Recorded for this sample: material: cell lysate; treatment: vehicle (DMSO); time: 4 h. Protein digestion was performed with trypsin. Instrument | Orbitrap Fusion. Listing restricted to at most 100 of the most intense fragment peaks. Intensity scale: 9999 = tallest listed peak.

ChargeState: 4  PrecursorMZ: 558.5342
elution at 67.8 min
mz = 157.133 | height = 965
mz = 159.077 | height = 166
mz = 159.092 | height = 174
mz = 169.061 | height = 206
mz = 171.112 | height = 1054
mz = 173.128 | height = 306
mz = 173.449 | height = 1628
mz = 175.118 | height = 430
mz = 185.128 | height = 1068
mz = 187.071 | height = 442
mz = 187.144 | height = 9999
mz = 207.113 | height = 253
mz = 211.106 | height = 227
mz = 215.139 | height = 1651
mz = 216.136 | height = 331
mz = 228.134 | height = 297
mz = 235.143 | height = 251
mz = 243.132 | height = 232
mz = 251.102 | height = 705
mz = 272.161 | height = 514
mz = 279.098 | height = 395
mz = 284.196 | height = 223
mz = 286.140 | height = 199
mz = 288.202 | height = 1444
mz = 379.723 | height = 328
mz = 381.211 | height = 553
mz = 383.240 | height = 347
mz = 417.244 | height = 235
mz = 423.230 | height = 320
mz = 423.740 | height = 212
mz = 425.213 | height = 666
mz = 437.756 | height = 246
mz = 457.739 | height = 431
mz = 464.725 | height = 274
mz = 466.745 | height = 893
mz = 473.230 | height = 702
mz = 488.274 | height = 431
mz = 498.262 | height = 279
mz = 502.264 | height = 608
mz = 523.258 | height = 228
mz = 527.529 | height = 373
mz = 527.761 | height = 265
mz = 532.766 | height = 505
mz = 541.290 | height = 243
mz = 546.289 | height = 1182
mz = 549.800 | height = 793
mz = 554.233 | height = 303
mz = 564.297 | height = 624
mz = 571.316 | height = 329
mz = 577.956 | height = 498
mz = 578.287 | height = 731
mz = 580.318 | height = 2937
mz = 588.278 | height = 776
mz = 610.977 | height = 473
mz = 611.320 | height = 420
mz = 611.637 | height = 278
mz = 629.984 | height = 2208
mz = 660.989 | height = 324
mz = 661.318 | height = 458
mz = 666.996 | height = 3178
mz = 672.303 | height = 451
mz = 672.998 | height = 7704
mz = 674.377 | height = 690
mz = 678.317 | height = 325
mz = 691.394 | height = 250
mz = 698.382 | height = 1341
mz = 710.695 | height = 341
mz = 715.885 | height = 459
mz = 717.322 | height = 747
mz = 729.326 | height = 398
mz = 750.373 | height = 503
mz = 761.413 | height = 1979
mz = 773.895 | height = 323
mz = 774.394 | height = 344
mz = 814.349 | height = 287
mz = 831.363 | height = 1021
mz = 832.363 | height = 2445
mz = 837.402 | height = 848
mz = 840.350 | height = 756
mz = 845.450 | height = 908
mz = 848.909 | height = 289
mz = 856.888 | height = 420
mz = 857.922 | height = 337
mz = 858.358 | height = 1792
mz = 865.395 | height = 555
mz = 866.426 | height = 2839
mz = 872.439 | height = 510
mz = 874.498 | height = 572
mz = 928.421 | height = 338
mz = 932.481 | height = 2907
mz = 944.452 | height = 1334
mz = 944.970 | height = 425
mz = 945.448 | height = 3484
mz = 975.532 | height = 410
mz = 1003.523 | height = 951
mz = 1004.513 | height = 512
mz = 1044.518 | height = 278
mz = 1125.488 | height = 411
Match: TIEGVGEDRDPSTLSKEEIR, probability 99%
Mass error: -0.0 ppm | Bonds covered: 15 of 19 | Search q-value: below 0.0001 | From protein: Ion-translocating oxidoreductase complex subunit C (rsxC, A0ABV1DFK0) | Location: 107-126 | Observed mass: 2230.108 Da | Stretches of unproven order: G6-D8, R9-D10, P11-S12
Labelled peaks:
175.118: y1
288.202: y2
417.244: y3
546.289: y4
674.377: y5
761.413: y6
381.211: y6²⁺
874.498: y7
437.756: y7²⁺
975.532: y8
488.274: y8²⁺
580.318: y10²⁺
715.885: y12²⁺
866.426: y15²⁺
577.956: y15³⁺
610.977: y16³⁺
629.984: y17³⁺
672.998: y18³⁺
710.695: y19³⁺
215.139: b2
571.316: y10-H2O²⁺
857.922: y15-NH3²⁺
187.144: a2
159.077: EG-CO internal
169.061: EG-H2O internal
187.071: EG internal
216.136: SK internal
243.132: IE internal
286.140: EGV internal
578.287: y15³⁺ isotope